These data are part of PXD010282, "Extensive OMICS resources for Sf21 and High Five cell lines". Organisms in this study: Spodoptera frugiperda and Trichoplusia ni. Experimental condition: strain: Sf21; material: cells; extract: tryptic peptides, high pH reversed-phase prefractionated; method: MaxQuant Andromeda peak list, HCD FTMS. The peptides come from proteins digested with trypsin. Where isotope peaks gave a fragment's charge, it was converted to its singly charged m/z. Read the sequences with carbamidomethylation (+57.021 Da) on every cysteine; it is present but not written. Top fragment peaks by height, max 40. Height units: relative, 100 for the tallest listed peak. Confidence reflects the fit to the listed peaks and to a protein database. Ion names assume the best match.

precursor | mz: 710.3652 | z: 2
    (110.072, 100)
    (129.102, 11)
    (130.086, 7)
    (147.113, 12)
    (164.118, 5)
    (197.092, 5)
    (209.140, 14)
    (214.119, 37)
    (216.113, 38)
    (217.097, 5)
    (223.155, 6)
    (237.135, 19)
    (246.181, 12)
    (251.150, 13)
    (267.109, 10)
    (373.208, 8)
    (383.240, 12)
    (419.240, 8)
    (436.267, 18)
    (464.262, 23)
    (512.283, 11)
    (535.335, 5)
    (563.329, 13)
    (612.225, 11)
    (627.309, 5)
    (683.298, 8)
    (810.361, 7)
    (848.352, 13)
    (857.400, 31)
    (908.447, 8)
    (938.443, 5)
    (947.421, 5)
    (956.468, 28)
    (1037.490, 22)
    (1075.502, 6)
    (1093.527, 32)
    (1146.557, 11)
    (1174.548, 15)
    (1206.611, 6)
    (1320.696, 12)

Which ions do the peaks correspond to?
147.113 (y1 +K); 246.181 (y2 +V); 383.240 (y3 +H); 512.283 (y4 +E); 627.309 (y5 +D); 857.400 (y7 +TE); 956.468 (y8 +V); 1093.527 (y9 +H); 1206.611 (y10 +L); 214.119 (b2 +VN); 464.262 (b4 +LH); 563.329 (b5 +V); 908.447 (b8 +TED); 1037.490 (b9 +E); 1174.548 (b10 +H); 129.102 (y1-H2O); 130.086 (y1-NH3); 197.092 (b2-NH3); 436.267 (a4); 535.335 (a5); 1146.557 (a10); 209.140 (HV-CO internal); 223.155 (LH-CO internal); 237.135 (HV internal); 251.150 (LH internal); 267.109 (EH internal); 110.072 (immonium H)

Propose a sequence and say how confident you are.
VNLHVTEDEHVK - near certain, 99%

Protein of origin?
SFRICE_019971 (SFRICE_019971, A0A2H1VFN3, Spodoptera frugiperda), residues 83 to 94 (other genes whose proteins hold it: 1).

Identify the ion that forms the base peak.
For m/z 110.072, the assignment is immonium H: the immonium ion of histidine.

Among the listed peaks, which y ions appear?
y1, y2, y3, y4, y5, y7, y8, y9 and y10.

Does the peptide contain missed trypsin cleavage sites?
None.